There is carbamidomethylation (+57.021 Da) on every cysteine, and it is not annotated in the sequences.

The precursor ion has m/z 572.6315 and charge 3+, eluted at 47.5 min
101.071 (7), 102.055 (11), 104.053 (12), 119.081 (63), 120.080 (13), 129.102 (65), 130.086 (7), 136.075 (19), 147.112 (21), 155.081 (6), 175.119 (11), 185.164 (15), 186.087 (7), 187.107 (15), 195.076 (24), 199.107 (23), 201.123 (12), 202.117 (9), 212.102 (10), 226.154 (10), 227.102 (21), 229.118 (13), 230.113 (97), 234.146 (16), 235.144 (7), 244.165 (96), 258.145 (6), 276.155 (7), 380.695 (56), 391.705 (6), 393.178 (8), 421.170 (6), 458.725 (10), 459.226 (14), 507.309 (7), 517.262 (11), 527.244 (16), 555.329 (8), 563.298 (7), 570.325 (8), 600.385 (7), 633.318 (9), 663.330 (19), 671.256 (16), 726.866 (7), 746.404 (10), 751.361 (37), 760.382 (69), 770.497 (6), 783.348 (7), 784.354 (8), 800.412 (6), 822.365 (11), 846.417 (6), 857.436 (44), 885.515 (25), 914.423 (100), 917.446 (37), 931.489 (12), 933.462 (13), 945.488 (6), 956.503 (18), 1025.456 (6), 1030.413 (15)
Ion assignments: imm(E) 102.055; y1-18 129.102; y1-17 130.086; y1 147.112; y2 234.146; int(ASV) 258.145; y8^2 380.695; b8-18^2 391.705; y5-18 517.262; int(PGASVD) 527.244; b6 570.325; y7 663.330; y8 760.382; b8 800.412; b9 857.436; b10 956.503
Peptide: KAEAGLTEGVPGASVDSK
Estimated probability: 0.90
Other candidates: none
Molecular formula: C72H122N20O28
Mass error: -0.6 ppm
Matched intensity: 30%
Cleavages seen: 7 of 17
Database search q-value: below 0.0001
Precursor neutral mass: 1714.873 Da
Residues whose order the peaks leave open: K1-L6, T7-E8, G12-D16

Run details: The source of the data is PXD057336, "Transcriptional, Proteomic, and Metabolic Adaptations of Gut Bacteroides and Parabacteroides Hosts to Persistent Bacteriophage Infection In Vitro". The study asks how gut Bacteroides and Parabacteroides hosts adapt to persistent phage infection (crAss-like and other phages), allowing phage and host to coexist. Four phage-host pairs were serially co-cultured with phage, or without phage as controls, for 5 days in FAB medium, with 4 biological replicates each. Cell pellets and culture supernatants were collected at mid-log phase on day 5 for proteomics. The sample was digested using trypsin. Mass spectrometer Orbitrap Exploris 480, fragmentation HCD.